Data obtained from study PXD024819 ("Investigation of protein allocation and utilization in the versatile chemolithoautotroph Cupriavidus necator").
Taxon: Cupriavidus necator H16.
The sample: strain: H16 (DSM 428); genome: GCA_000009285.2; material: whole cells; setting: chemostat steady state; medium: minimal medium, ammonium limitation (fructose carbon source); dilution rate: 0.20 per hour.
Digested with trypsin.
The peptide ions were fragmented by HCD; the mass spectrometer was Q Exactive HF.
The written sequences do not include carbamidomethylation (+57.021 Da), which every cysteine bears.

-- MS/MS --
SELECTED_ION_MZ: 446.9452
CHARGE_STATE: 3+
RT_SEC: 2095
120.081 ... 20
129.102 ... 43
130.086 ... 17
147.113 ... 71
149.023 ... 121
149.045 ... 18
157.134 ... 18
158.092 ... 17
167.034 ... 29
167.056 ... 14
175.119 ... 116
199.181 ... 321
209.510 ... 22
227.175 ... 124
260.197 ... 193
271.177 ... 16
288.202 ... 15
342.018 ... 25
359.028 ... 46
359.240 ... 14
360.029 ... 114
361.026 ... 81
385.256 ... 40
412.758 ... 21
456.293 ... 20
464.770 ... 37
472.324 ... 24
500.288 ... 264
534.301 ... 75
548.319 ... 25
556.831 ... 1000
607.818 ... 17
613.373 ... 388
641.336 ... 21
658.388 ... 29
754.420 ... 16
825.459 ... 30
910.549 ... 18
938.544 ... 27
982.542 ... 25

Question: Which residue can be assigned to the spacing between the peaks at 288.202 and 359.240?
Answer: The difference is 71.038, which corresponds to alanine (A), residue mass 71.037.

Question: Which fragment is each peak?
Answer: 175.119 = y1 +R; 288.202 = y2 +L; 359.240 = y3 +A; 472.324 = y4 +I; 658.388 = y6 +GE; 464.770 = y8 2+ +NR; 500.288 = y9 2+ +A; 556.831 = y10 2+ +I; 613.373 = y11 2+ +L; 227.175 = b2 +IL; 158.092 = y1-NH3; 271.177 = y2-NH3; 982.542 = y9-NH3; 548.319 = y10-NH3 2+; 199.181 = a2

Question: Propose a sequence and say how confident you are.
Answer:
- ILIANRGEIALR (prob. 95%)

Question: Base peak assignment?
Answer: What appears at m/z 556.831 is y10 2+, namely the last 10 residues (IANRGEIALR), charge 2+.

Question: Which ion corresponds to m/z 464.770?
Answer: That peak, m/z 464.770, is y8 2+: the last 8 residues (NRGEIALR), charge 2+.

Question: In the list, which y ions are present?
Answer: y1, y2, y3, y4, y6, y8, y9, y10 and y11.